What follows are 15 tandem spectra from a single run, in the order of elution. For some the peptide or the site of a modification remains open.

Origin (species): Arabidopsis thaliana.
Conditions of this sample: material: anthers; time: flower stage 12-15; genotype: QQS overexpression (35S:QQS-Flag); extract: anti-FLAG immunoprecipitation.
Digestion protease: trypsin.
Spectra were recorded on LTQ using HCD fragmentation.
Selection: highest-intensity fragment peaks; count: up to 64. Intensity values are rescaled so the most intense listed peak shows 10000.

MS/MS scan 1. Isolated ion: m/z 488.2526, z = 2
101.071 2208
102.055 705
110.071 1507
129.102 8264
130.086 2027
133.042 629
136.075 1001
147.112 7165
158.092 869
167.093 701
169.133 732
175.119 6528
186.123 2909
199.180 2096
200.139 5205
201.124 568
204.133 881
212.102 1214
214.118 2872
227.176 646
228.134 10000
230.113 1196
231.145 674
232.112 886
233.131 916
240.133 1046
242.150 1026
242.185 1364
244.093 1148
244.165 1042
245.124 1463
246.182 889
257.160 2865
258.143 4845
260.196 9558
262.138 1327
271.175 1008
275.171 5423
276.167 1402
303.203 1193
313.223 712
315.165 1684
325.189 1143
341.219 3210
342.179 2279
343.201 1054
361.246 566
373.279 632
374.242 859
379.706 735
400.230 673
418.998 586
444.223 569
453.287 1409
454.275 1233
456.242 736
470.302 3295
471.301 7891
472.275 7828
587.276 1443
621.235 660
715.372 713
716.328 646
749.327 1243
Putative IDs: {"LLKDEDDK": "80%", "something else": "20%"}
Marked peaks: {"147.112": "y1", "262.138": "y2", "621.235": "y5", "749.327": "y6", "227.176": "b2", "470.302": "b4", "129.102": "y1-H2O", "130.086": "y1-NH3", "199.180": "a2", "102.055": "imm. E"}

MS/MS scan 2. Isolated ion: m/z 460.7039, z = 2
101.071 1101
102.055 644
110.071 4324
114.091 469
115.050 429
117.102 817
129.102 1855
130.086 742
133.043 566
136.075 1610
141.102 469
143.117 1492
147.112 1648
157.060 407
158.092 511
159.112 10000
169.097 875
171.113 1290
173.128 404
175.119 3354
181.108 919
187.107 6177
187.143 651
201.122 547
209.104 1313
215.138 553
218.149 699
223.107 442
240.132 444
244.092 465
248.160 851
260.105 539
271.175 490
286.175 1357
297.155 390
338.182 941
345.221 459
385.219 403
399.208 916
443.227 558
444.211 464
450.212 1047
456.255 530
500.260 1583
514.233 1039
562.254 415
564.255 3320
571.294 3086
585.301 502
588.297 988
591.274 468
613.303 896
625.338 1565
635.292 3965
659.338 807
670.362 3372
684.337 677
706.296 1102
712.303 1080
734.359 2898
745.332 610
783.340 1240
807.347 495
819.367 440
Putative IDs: {"HANMEYR": "60%", "something else": "40%"}
Marked peaks: {"175.119": "y1", "338.182": "y2", "712.303": "y5", "783.340": "y6", "209.104": "b2", "158.092": "y1-NH3", "181.108": "a2", "102.055": "imm. E", "110.071": "imm. H", "136.075": "imm. Y"}

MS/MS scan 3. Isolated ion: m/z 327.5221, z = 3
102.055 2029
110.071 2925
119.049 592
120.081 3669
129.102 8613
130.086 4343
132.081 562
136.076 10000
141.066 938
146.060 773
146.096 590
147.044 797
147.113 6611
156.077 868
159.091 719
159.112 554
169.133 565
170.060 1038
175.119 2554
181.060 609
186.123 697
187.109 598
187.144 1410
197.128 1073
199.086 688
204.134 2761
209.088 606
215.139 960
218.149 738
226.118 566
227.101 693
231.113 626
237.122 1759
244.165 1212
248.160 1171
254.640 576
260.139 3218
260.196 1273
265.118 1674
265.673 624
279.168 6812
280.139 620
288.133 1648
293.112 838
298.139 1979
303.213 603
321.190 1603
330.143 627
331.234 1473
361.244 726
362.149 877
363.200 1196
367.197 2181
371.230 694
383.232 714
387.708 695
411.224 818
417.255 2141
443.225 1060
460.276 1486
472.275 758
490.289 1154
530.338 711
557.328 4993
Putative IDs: unknown

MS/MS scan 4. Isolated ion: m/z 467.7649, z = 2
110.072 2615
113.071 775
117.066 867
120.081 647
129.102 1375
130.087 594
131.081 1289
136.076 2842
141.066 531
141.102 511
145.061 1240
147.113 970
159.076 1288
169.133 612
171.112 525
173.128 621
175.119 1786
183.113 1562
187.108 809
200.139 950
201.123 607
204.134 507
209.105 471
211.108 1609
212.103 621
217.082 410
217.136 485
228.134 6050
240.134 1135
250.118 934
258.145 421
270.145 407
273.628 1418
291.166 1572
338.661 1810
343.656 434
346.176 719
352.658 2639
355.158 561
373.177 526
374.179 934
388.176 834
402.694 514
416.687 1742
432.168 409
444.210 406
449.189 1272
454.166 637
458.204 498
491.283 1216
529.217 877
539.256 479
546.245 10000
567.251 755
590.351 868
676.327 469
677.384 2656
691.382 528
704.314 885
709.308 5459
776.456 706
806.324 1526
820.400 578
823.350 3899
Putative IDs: {"TGVKVDSTK": "40%", "something else": "60%"}
Marked peaks: {"147.113": "y1", "677.384": "y6", "776.456": "y7", "159.076": "b2", "258.145": "b3", "129.102": "y1-H2O", "130.087": "y1-NH3", "141.066": "b2-H2O", "240.134": "b3-H2O", "131.081": "a2"}

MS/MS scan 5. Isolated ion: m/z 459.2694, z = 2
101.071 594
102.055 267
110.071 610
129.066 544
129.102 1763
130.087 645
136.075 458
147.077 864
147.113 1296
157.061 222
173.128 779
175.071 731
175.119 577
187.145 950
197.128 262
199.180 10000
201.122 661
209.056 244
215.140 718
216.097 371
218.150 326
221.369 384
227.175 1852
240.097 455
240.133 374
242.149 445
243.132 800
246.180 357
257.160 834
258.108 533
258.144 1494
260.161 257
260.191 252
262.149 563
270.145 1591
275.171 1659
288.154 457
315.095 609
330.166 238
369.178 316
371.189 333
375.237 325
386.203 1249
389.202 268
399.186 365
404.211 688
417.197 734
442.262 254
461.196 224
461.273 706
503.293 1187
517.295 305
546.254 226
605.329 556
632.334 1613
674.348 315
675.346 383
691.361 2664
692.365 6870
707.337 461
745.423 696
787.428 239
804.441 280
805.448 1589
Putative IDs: no confident match
Some peaks fit a peptide that may have been co-isolated: SSLEQISR (2+, m/z 460.25): b2 175.071, y1 175.119, y2 262.149, b3 288.154, y3 375.237, b4 417.197, y4 503.293, y5 632.334, y6 745.423

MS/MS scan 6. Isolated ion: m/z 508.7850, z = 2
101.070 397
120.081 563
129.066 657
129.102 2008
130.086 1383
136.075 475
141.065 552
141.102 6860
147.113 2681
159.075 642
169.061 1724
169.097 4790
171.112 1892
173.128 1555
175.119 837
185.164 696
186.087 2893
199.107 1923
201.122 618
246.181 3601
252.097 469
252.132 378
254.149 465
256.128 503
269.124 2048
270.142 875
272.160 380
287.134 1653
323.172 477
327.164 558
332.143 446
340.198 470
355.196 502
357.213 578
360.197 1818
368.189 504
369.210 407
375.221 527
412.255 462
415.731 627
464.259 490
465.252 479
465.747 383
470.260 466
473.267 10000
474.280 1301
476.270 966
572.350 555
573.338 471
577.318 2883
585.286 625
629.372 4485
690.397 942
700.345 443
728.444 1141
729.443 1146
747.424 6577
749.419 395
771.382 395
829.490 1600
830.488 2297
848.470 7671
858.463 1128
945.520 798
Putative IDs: not identified

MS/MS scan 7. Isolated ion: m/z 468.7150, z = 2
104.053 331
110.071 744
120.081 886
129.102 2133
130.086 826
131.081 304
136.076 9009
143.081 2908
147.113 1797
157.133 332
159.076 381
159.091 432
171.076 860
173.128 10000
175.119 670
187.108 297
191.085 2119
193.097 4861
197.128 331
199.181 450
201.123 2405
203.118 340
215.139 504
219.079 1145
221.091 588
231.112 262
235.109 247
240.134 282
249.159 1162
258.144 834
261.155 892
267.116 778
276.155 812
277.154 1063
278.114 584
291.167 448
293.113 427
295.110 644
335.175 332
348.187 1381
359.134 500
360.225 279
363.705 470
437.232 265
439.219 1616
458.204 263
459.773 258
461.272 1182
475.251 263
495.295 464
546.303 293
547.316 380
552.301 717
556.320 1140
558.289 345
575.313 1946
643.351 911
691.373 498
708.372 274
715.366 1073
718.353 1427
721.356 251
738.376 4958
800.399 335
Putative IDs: {"SMGDWVNK": "85%", "something else": "15%"}
Marked peaks: {"147.113": "y1", "261.155": "y2", "360.225": "y3", "546.303": "y4", "718.353": "y6", "219.079": "b2", "129.102": "y1-H2O", "130.086": "y1-NH3", "191.085": "a2", "104.053": "imm. M", "159.091": "imm. W"}

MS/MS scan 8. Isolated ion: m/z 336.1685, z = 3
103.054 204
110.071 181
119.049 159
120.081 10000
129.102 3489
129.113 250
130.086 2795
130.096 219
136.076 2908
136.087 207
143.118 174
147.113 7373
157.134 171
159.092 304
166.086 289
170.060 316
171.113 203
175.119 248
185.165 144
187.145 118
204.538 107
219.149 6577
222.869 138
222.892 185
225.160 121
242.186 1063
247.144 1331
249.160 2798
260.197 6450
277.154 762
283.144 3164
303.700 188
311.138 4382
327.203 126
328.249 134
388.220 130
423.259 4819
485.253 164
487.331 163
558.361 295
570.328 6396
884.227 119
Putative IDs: unidentified

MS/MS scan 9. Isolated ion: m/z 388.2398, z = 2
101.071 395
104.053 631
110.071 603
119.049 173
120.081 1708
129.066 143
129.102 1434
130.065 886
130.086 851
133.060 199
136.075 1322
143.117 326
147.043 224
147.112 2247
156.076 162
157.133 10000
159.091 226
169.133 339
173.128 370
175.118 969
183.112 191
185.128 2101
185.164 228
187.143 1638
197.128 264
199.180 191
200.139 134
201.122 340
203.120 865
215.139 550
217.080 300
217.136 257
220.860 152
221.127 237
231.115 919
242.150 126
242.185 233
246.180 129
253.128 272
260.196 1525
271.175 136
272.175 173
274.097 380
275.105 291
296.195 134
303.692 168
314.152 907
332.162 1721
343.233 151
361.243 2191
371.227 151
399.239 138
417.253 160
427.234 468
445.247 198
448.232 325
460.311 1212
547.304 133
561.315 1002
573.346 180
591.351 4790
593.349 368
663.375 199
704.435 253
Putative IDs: {"AIMVTLK": "98%"}
Marked peaks: {"147.112": "y1", "260.196": "y2", "361.243": "y3", "460.311": "y4", "591.351": "y5", "704.435": "y6", "185.128": "b2", "129.102": "y1-H2O", "130.086": "y1-NH3", "242.185": "y2-H2O", "343.233": "y3-H2O", "573.346": "y5-H2O", "157.133": "a2", "173.128": "internal VT-CO", "183.112": "internal VT-H2O", "187.143": "internal TL-CO", "197.128": "internal TL-H2O", "201.122": "internal VT", "203.120": "internal MV-CO", "215.139": "internal TL", "231.115": "internal MV", "314.152": "internal MVT-H2O", "332.162": "internal MVT", "445.247": "internal IMVT", "104.053": "imm. M"}

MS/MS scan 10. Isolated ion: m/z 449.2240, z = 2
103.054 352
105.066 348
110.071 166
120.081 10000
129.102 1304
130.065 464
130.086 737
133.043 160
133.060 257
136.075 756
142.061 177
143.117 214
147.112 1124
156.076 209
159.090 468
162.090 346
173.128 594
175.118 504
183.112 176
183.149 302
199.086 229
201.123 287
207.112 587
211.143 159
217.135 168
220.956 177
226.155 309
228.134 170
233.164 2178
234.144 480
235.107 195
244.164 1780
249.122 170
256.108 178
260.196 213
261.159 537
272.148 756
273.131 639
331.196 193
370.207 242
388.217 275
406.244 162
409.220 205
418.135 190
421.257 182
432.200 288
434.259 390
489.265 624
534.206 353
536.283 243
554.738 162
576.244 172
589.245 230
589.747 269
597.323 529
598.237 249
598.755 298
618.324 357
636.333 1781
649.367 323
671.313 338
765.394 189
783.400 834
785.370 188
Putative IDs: {"NWYSLSK": "90%"}
Marked peaks: {"147.112": "y1", "234.144": "y2", "434.259": "y4", "597.323": "y5", "783.400": "y6", "129.102": "y1-H2O", "130.086": "y1-NH3", "765.394": "y6-H2O", "273.131": "a2", "136.075": "imm. Y", "159.090": "imm. W"}

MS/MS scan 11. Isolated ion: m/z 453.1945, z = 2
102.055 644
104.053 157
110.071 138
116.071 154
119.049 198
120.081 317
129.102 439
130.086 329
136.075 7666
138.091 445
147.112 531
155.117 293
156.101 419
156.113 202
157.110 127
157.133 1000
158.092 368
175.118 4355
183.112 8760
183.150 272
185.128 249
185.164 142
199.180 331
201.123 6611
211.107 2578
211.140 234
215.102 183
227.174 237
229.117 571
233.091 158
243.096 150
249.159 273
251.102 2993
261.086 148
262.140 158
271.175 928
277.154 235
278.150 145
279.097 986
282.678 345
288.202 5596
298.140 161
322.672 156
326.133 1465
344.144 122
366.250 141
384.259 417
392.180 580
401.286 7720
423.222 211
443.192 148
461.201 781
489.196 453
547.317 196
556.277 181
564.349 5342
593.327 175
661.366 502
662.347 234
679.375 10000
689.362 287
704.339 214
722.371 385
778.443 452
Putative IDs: no reliable match

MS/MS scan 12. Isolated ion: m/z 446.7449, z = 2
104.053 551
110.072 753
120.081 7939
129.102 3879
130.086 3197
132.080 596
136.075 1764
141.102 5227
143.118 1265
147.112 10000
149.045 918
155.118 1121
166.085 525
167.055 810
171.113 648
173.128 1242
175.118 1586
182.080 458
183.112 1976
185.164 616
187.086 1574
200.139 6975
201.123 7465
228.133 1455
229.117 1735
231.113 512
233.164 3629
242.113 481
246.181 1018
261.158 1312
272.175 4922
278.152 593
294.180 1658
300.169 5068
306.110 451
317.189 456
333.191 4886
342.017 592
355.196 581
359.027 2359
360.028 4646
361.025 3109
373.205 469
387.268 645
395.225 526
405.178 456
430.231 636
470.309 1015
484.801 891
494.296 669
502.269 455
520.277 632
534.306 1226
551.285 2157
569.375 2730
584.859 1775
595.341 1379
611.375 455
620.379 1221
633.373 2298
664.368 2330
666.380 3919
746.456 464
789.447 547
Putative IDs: {"DLISSMVK": "65%", "something else": "35%"}
Marked peaks: {"147.112": "y1", "246.181": "y2", "551.285": "y5", "664.368": "y6", "229.117": "b2", "129.102": "y1-H2O", "130.086": "y1-NH3", "201.123": "a2", "306.110": "internal SSM", "405.178": "internal SSMV", "104.053": "imm. M"}

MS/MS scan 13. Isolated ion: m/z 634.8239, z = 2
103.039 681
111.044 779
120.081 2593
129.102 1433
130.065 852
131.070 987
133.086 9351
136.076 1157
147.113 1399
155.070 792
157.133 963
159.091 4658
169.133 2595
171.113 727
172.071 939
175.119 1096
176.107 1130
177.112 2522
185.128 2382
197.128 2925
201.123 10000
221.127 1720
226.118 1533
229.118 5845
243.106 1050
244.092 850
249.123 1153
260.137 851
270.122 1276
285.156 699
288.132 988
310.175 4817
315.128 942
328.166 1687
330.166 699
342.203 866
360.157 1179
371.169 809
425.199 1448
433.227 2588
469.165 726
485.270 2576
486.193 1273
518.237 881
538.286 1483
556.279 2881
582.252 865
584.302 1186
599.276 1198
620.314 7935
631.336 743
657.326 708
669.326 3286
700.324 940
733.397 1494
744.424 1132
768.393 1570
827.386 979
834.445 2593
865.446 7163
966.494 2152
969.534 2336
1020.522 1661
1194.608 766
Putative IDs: {"FTWTIPNFSR": "90%"}
Marked peaks: {"175.119": "y1", "620.314": "y5", "733.397": "y6", "834.445": "y7", "1020.522": "y8", "249.123": "b2", "518.237": "b4-H2O", "221.127": "a2", "120.081": "imm. F", "159.091": "imm. W"}

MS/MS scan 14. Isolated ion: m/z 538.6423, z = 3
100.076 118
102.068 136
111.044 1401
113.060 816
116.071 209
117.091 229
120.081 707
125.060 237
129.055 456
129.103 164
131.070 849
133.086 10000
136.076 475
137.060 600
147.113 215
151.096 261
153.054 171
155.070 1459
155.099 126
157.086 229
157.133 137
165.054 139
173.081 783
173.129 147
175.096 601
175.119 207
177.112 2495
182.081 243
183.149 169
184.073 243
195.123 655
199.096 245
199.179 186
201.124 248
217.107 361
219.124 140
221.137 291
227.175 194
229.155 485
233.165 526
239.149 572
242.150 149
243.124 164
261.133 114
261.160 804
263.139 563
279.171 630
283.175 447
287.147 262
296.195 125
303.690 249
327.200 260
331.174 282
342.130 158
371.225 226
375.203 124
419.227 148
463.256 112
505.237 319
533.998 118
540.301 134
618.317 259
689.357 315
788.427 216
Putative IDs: no peptide assigned

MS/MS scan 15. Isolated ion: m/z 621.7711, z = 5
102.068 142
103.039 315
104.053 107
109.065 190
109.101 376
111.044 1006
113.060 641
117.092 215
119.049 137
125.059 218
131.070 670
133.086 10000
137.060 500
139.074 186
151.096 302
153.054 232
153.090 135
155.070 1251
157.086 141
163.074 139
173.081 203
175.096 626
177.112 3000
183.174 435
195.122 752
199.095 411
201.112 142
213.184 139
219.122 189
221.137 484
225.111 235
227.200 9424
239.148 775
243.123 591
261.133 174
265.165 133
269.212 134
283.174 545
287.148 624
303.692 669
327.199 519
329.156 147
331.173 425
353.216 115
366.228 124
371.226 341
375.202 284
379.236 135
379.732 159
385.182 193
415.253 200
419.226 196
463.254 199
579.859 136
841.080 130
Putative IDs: no confident match